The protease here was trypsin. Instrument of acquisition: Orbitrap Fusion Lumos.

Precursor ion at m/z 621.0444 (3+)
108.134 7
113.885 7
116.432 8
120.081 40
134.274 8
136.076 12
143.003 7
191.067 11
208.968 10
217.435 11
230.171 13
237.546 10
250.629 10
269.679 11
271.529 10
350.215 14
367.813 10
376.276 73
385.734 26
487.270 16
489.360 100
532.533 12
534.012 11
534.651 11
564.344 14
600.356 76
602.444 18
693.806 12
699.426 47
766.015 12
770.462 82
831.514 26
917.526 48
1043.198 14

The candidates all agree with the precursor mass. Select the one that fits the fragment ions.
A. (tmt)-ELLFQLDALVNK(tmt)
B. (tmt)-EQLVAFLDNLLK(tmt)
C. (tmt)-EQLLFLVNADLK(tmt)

B, i.e. (tmt)-EQLVAFLDNLLK(tmt).

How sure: 99%
Labelled peaks: 376.28 = y1, 489.36 = y2, 602.44 = y3, 831.51 = y5, 487.27 = b2, 600.36 = b3, 699.43 = b4, 770.46 = b5, 917.53 = b6, 120.08 = Imm-F, 230.17 = whole tag